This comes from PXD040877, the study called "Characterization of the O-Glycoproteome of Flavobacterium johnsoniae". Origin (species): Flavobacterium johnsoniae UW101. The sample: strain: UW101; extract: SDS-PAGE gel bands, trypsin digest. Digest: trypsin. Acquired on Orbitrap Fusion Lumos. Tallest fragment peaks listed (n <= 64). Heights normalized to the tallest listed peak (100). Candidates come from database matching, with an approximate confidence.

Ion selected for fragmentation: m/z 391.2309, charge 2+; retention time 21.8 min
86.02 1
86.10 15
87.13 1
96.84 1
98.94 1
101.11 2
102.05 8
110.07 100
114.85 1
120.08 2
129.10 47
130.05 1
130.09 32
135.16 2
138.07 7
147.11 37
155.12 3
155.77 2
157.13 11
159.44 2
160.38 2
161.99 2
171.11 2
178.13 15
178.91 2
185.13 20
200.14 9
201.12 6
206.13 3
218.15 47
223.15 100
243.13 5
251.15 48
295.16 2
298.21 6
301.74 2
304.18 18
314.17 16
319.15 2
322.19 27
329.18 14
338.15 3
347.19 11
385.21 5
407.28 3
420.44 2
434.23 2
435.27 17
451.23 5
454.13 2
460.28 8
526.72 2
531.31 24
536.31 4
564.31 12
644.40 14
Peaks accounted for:
110.07,immonium H
223.15,a2
251.15,b2
129.10,y1-H2O
218.15,y2
147.11,y1
130.09,y1-NH3
322.19,b3
531.31,y5
185.13,internal IA
304.18,b3-H2O
435.27,b4
314.17,internal ALE
86.10,immonium L/I
644.40,y6
329.18,y3-H2O
564.31,b5
347.19,y3
157.13,internal IA-CO
200.14,y2-H2O
102.05,immonium E
460.28,y4
298.21,internal IAL
201.12,y2-NH3
385.21,internal ALEA
243.13,internal LE
536.31,a5
407.28,a4
101.11,immonium K
Top hit: HIALEAK (confidence 0.99)
Formula: C35H60N10O10; Precursor error: -2.7 ppm; Share of listed intensity explained: 90%; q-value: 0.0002; From protein: Uncharacterized protein (Fjoh_2287, A5FHJ8); Residues: 123-129; Order taken from the database: none